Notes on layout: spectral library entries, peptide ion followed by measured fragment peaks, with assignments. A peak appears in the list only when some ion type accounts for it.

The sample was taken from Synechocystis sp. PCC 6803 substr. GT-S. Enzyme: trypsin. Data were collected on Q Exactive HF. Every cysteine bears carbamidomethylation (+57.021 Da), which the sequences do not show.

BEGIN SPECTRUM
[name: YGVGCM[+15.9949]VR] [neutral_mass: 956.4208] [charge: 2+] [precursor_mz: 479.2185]
m/z	relative abundance	ion
72.081	68	V immonium
129.102	7	int GV-28
136.076	100	Y immonium
157.097	7	int GV
158.092	1	y1-17
175.119	8	y1
193.097	14	a2
221.092	48	b2
274.188	2	y2
319.640	5	y5(2+)
320.160	2	b3
357.225	2	y3-64
369.173	10	y6(2+)
397.685	2	y7(2+)
421.223	3	y3
470.703	5	prec-17(2+)
517.253	3	y4-64
574.276	35	y5-64
581.248	10	y4
638.274	64	y5
730.367	19	y7-64
737.337	14	y6
794.362	30	y7
END SPECTRUM
How sure: 0.99

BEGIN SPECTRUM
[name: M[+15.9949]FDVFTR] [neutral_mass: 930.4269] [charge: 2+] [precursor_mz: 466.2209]
m/z	relative abundance	ion
72.081	25	V immonium
74.060	70	T immonium
104.053	7	M immonium
112.087	8	R-17 immonium
120.081	16	F immonium
158.092	16	y1-17
175.119	76	y1
231.112	6	b2-64
267.116	68	a2
276.166	20	y2
295.110	19	b2
346.140	6	b3-64
406.212	11	y3-17
410.137	15	b3
423.235	56	y3
434.221	91	prec-64(2+)
457.708	9	prec-17(2+)
458.209	11	prec-17(2+) iso1
522.303	54	y4
637.329	100	y5
784.396	26	y6
END SPECTRUM
How sure: 0.99

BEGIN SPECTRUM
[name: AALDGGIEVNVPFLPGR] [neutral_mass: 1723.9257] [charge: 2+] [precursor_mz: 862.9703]
m/z	relative abundance	ion
120.081	4	F immonium
143.082	7	b2
175.119	6	y1
211.143	4	int LP
229.117	4	int LD
256.167	5	b3
300.154	3	int ALD
312.166	3	y3-17
329.193	78	y3
343.161	6	int EVN
371.192	8	b4
442.277	10	y4
456.245	4	int IEVN
457.241	4	a6
467.225	5	b6-18
485.234	16	b6
570.326	10	a7
580.307	3	b7-18
589.345	3	y5
598.320	8	b7
686.398	100	y6
709.355	4	b8-18
727.358	7	b8
785.474	11	y7
826.432	6	b9
899.509	34	y8
940.469	7	b10
998.578	24	y9
1021.524	3	b11-18
1022.515	3	b11-17
1039.539	15	b11
1127.622	47	y10
1240.709	9	y11
1297.722	8	y12
1298.724	10	y12 iso1
1354.748	13	y13
1469.772	10	y14
1470.777	12	y14 iso1
END SPECTRUM
How sure: 0.99